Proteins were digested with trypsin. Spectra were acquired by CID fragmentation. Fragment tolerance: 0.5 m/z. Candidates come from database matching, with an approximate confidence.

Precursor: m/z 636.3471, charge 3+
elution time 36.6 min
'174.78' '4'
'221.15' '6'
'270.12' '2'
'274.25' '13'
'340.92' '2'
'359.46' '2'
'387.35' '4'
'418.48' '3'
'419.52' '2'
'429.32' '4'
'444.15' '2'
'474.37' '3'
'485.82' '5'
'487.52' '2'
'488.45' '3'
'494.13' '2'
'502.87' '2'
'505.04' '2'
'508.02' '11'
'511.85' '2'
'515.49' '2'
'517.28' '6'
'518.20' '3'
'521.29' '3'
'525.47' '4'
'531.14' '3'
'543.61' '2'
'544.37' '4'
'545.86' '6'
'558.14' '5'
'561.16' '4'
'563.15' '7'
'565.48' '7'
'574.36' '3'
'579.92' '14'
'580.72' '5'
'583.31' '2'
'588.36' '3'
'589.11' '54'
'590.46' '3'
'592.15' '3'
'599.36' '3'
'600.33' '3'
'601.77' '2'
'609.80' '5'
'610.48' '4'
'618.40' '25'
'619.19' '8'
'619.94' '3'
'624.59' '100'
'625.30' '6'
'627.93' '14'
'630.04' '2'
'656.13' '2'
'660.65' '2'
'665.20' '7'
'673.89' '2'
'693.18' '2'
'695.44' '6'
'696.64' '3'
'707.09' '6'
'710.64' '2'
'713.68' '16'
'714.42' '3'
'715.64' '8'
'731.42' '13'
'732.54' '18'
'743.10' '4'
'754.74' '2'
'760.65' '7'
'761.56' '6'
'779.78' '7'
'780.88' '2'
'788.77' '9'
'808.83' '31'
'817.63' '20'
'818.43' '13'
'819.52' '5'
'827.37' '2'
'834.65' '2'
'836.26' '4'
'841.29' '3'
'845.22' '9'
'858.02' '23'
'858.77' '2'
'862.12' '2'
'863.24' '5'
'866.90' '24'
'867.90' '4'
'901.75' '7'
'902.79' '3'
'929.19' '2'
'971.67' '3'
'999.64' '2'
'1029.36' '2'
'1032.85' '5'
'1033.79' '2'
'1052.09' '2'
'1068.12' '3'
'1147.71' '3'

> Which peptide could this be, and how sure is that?
AFIQTGISTIDGTNTLVR, near certain, 99%

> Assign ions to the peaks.
274.25 y2 | 387.35 y3 | 488.45 y4 | 589.11 y11++ | 788.77 y15++ | 845.22 y16++ | 618.40 b6 | 731.42 b7 | 1147.71 b11 | 817.63 b16++ | 866.90 b17++ | 579.92 y11-H2O++ | 715.64 y14-H2O++ | 544.37 b5-NH3 | 600.33 b6-H2O | 714.42 b7-NH3 | 508.02 b10-H2O++ | 808.83 b16-H2O++ | 858.02 b17-H2O++